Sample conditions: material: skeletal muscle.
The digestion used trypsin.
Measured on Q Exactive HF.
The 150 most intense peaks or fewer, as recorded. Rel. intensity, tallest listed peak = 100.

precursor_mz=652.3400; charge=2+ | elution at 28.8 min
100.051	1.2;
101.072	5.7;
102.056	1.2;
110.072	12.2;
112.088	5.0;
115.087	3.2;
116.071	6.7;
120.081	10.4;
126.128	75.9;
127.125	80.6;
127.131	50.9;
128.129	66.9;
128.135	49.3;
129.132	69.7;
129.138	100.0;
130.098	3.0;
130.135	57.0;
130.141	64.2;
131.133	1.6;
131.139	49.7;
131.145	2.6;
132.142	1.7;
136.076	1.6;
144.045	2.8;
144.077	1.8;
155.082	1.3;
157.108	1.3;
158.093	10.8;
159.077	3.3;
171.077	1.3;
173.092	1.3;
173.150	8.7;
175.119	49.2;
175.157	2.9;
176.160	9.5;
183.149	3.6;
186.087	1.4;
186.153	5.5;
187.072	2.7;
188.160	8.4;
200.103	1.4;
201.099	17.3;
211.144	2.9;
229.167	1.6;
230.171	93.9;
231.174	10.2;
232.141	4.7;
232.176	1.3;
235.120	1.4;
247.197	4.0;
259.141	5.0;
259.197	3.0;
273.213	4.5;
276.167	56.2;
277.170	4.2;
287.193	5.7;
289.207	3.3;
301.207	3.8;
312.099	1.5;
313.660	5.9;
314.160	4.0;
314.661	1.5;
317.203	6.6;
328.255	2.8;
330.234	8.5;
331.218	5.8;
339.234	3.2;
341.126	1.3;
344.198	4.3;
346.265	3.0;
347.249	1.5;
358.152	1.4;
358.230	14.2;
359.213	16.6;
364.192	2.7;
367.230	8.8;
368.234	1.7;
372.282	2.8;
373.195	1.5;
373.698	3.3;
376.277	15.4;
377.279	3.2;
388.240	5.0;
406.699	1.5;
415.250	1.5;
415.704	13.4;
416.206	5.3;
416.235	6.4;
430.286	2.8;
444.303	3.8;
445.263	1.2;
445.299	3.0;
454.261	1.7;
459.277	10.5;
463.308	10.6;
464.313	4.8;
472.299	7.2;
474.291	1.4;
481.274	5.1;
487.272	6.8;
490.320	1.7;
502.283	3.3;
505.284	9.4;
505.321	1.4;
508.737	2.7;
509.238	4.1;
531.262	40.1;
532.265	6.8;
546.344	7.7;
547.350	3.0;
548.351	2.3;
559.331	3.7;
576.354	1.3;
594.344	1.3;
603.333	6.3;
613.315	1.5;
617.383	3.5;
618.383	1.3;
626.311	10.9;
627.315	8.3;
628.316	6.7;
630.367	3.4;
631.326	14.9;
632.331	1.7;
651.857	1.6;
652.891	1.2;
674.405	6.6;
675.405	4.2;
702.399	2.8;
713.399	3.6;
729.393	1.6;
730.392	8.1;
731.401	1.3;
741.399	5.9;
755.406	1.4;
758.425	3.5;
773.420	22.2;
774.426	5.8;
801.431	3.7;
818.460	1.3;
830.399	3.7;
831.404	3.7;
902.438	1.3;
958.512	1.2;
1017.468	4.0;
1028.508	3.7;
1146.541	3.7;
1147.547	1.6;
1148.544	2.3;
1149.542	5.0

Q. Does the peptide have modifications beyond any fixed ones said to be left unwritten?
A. Yes, it carries a TMT 6/10/11-plex tag on the N-terminus.

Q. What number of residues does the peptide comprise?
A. 10 residues long.

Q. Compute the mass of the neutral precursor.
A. (m/z − 1.00728) × 2 = 1302.665 Da.

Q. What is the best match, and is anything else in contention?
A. (tmt)-GEDPLATDTR - firm, 99%

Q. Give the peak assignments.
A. {"129.14": "reporter", "230.17": "cleaved tag", "127.13": "reporter", "126.13": "reporter", "129.13": "reporter", "128.13": "reporter", "130.14": "reporter", "130.14": "reporter", "276.17": "y(2)", "127.13": "reporter", "131.14": "reporter", "128.14": "reporter", "175.12": "y(1)", "531.26": "b(3)", "773.42": "y(7)", "158.09": "y(1)-NH3", "231.17": "cleaved tag isotope", "532.27": "b(3) isotope", "416.24": "b(2)", "741.40": "b(5)", "774.43": "y(7) isotope", "287.19": "b(1)", "388.24": "a(2)", "112.09": "R-NH3 immonium", "259.14": "y(2)-NH3", "277.17": "y(2) isotope", "1028.51": "b(8)", "713.40": "a(5)", "259.20": "a(1)", "131.15": "reporter", "132.14": "reporter isotope", "131.13": "reporter", "755.41": "y(7)-H2O", "232.18": "cleaved tag 2nd isotope", "157.11": "y(1)-H2O", "102.06": "E immonium"}

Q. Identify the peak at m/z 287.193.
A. The peak at m/z 287.193 belongs to b(1), i.e. the first residue (G), charge 1+.

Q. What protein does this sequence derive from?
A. Titin (Ttn, A2ASS6), residues 21808 to 21817.

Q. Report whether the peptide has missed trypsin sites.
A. None were missed.